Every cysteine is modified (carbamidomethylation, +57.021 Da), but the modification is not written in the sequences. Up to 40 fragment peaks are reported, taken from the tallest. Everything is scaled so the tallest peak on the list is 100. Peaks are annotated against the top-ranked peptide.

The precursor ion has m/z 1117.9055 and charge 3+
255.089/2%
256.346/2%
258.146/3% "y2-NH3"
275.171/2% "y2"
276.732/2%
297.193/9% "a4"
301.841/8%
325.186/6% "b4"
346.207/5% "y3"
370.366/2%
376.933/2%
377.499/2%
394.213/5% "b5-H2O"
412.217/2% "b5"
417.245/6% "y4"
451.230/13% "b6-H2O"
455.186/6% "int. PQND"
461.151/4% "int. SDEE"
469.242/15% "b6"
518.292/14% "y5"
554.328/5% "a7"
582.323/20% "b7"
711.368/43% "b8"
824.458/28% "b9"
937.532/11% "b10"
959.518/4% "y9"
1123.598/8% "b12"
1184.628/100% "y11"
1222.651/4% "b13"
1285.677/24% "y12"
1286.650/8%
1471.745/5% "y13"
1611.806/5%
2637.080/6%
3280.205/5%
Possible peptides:
  [Delta:H(2)C(2)]-AGGLSGIEIIEGVVVSDEEWTPQNDLVTAAQK (90%)
PTMs: an acetaldehyde adduct on the N-terminus
Intensity explained: 88%
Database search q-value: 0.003
Protein match: AMP-dependent synthetase/ligase domain-containing protein (SMACR_01764, A0A8S9A0U6)
Protein's organism: Sordaria macrospora
Measured neutral mass: 3350.695 Da
Order not fixed by the main ion series: A1-L4, E11-G12, V14-E19, P22-Q23, N24-V27, Q31-K32

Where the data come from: The biological material was derived from Sordaria macrospora. Proteins were subjected to digestion with trypsin.